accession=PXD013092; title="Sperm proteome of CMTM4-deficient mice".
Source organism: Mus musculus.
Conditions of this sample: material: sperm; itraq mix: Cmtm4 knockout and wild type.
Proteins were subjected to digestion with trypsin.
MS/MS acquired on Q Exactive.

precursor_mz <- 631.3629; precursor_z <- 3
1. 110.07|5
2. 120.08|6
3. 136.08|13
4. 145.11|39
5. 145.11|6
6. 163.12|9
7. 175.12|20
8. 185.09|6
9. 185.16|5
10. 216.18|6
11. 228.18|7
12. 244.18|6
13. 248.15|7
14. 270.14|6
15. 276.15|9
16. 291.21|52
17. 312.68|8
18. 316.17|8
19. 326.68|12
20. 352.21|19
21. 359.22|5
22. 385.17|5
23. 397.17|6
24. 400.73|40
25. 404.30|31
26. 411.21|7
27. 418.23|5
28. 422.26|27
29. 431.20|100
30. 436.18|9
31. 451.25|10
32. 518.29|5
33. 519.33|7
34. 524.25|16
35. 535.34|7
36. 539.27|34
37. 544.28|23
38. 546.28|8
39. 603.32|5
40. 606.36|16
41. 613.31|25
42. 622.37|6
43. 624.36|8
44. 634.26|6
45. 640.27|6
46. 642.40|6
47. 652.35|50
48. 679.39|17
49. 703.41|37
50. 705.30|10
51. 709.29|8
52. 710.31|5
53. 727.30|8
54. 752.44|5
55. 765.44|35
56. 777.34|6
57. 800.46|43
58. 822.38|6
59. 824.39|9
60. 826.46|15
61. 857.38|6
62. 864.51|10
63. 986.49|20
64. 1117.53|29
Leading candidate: [+144.1021]-HEQILVLDPPSDLK[+144.1021] (high, 99%)
Theoretical neutral mass: 1891.0658 Da
Share of listed intensity explained: 47%
Bond coverage: 11 of 13
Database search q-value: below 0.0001
Protein's organism: Mus musculus
Order not fixed by the main ion series: H1-E2, L7-D8
Ions assigned:
imm H: 110.07
tag ion: 145.11
int PS: 185.09
b3 2+: 270.14
y1: 291.21
b4 2+: 326.68
y5 2+: 352.21
int DPPS: 397.17
y6 2+: 400.73
y2: 404.30
b2: 411.21
y3: 519.33
b3: 539.27
y4: 606.36
a4: 624.36
b4: 652.35
y5: 703.41
b5: 765.44
y6: 800.46
b6: 864.51